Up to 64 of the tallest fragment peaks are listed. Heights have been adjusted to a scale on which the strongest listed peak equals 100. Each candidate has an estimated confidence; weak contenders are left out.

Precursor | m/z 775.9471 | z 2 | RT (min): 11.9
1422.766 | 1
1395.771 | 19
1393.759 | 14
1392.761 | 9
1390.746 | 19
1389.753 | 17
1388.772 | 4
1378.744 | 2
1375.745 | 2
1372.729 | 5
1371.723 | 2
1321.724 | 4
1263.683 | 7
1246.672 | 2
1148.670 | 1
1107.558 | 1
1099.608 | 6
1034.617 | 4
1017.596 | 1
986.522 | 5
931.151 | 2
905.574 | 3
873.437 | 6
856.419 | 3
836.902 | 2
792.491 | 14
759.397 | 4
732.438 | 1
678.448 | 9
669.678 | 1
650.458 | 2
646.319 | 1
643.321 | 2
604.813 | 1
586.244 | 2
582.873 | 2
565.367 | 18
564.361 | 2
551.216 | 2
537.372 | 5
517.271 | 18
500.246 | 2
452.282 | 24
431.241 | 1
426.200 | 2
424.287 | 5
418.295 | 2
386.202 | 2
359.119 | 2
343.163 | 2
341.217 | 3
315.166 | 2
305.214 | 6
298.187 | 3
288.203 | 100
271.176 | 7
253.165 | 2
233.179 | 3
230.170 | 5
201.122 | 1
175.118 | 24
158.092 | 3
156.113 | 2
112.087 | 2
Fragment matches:
175.118 → y1+ +R
288.203 → y2+ +I
517.271 → y5+ +GGD
646.319 → y6+ +E
759.397 → y7+ +L
873.437 → y8+ +N
986.522 → y9+ +I
1099.608 → y10+ +L
452.282 → b1+ +(tmtpro)-F
565.367 → b2+ +L
678.448 → b3+ +I
792.491 → b4+ +N
905.574 → b5+ +L
1034.617 → b6+ +E
1148.670 → b8+ +GG
1263.683 → b9+ +D
158.092 → y1-NH3+
271.176 → y2-NH3+
386.202 → y3-NH3+
500.246 → y5-NH3+
856.419 → y8-NH3+
1017.596 → b6-NH3+
424.287 → a1+
537.372 → a2+
650.458 → a3+
341.217 → int. LIN
343.163 → int. GGDI
359.119 → int. EGGD
112.087 → immonium R-NH3
305.214 → cleaved tag
Putative peptide: (tmtpro)-FLINLEGGDIR, probability 99%
Mods: a TMTpro tag on the N-terminus
Monoisotopic mass: 1549.8789 Da
Bond coverage: 9 of 10
From protein: Isoleucine--tRNA ligase, mitochondrial (IARS2, Q9NSE4)
Residues the ladder does not order: none

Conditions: The material is from Homo sapiens. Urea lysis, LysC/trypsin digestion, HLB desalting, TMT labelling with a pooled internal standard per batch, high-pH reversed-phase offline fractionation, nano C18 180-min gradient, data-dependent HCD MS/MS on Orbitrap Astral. Recorded for this sample: run type: fraction series; material: spinal cord tissue; extract: high-pH reversed-phase peptide fraction; fraction: 05. For digestion, trypsin was used. The measurements used Orbitrap Astral as the mass spectrometer and HCD for fragmentation.